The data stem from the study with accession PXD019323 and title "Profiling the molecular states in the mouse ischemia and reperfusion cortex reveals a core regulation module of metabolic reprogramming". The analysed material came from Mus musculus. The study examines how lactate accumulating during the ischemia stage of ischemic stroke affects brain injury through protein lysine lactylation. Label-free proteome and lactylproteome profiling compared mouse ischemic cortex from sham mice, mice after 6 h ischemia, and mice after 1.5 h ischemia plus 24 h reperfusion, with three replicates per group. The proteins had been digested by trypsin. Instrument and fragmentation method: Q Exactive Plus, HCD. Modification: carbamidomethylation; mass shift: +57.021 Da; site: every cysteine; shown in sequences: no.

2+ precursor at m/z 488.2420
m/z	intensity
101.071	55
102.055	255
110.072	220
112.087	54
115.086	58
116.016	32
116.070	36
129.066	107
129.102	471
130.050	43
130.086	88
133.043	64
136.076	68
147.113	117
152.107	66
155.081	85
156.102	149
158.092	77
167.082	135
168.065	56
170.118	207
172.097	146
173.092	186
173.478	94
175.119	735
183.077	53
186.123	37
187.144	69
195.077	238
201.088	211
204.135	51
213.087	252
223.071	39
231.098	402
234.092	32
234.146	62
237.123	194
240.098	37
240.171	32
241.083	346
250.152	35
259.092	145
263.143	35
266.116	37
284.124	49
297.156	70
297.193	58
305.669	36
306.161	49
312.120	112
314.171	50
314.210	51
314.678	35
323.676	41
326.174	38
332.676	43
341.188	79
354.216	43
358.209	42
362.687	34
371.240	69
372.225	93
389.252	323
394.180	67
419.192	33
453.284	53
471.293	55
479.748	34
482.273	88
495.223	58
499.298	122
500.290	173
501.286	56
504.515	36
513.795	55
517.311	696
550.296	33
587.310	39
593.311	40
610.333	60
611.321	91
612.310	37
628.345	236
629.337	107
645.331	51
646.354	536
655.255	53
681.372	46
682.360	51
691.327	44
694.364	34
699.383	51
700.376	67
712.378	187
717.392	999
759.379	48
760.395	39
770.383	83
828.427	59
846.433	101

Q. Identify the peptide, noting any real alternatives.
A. EEAEQK[hydroxyisobutyryl]R (90%)

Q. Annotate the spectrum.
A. [(101.07, "imm(Q)"), (102.06, "a1"), (112.09, "imm(R-NH3)"), (158.09, "y1-NH3"), (173.09, "internal EA-CO"), (175.12, "y1"), (183.08, "internal EA-H2O"), (201.09, "internal EA"), (231.10, "a2"), (241.08, "b2-H2O"), (259.09, "b2"), (312.12, "b3-H2O"), (314.68, "y4-H2O²⁺"), (371.24, "y2-H2O"), (372.23, "y2-NH3"), (389.25, "y2"), (499.30, "y3-H2O"), (517.31, "y3"), (628.35, "y4-H2O"), (646.35, "y4"), (699.38, "y5-H2O"), (717.39, "y5"), (828.43, "y6-H2O"), (846.43, "y6")]

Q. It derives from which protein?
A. Caprin-1 (Caprin1, Q60865), residues 137 to 143.

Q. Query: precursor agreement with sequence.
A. Calc. m/z 488.2407, error +2.6 ppm.

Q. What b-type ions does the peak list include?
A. b2.